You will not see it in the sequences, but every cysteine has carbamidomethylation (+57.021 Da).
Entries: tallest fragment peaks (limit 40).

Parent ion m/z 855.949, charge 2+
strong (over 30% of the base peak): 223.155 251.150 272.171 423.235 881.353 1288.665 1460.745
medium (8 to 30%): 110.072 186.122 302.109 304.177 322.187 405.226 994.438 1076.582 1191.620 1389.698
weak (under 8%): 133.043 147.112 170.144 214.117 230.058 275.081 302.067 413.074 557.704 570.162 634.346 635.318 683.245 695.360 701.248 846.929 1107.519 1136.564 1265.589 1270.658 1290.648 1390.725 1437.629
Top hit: HIATPN[Deamidated]EVLTSGETIK (confidence 90%)
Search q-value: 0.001 | Observed mass: 1709.883 Da | Stretches of unproven order: H1-I2, E7-T10, S11-I15
Peaks accounted for:
imm. H: 110.07
y1: 147.11
a2: 223.16
b2: 251.15
b3-H2O: 304.18
b3: 322.19
b4-H2O: 405.23
b4: 423.24
y6: 634.35
b6: 635.32
y13(2+): 695.36
y10: 1076.58
y11: 1191.62
y12-H2O: 1270.66
y12: 1288.67
y13: 1389.70
y14: 1460.75

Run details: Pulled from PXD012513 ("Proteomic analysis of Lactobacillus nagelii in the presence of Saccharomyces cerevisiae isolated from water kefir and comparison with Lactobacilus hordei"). Protease for the digest: trypsin. The fragmentation method was HCD, and the measurements were made on Q Exactive HF.